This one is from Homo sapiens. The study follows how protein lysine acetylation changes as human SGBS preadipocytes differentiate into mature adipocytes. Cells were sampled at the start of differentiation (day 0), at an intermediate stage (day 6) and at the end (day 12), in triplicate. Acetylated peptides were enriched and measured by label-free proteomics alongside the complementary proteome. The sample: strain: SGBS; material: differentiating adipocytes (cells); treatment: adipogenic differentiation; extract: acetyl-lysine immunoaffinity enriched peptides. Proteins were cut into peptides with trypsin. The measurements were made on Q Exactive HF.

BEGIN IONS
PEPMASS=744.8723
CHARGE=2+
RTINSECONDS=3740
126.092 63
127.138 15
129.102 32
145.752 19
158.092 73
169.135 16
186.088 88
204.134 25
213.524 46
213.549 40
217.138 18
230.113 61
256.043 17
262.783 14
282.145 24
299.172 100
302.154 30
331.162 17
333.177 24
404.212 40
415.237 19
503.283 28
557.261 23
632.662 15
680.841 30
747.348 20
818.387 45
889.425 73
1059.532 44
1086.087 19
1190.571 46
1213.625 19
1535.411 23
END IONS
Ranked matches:
- NAIMK(ac)AADEVAEGK - 99%
Share of listed intensity explained: 66%
Termini: one end was not made by the enzyme
Order not fixed by the main ion series: N1-A2, D8-E9, G13-K14
Ions assigned:
299.172,b3
186.088,b2
889.425,y9
158.092,a2
126.092,imm. K(ac)-17
1190.571,y11
818.387,y8
1059.532,y10
404.212,y4
129.102,y1-18
302.154,int. MK(ac)
503.283,y5
204.134,y2
282.145,b3-17
333.177,y3
747.348,y7
415.237,int. IMK(ac)